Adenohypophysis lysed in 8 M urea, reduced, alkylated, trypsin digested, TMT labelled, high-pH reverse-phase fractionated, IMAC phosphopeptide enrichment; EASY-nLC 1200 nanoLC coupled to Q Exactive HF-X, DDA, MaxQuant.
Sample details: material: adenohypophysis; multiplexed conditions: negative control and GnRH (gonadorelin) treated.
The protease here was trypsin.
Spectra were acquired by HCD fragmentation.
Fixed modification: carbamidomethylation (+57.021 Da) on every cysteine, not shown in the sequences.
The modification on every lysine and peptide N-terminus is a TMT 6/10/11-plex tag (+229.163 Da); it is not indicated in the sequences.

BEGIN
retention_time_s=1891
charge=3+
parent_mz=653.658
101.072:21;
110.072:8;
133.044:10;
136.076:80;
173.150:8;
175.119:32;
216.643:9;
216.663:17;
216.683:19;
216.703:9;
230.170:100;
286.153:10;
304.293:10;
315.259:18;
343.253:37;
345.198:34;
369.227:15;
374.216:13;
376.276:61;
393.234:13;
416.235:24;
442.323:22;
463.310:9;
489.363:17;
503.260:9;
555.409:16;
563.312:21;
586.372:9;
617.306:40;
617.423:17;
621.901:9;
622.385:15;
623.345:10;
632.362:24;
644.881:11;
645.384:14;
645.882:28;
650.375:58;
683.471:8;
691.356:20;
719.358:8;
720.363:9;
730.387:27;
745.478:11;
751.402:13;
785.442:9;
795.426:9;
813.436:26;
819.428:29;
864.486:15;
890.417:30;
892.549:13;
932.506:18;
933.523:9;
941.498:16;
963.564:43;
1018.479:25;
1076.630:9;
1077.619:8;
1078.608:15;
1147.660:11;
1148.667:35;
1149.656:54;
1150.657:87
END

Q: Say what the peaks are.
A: Imm-Q 101.072, Imm-C(cam) 133.044, Imm-Y 136.076, y1 175.119, cleaved tag 230.170, y2-NH3 286.153, y3 374.216, b1 393.234, y4 503.260, y5 617.306, b4-H2O 632.362, b4 650.375, y6 730.387, a5 785.442, b5-H2O 795.426, b5 813.436, y7 890.417, b6 941.498, y8 1018.479

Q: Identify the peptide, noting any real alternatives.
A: YIGSYQQCINEAQR, high

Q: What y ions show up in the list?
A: y1, y3, y4, y5, y6, y7 and y8.

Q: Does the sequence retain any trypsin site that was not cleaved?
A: There are none.

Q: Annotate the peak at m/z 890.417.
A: At m/z 890.417 the ion is y7, which denotes the last 7 residues (CINEAQR), charge 1+.

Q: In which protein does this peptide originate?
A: Coatomer subunit epsilon (Cope, A6KA59), residues 27 to 40; it is shared, with other genes numbering 1.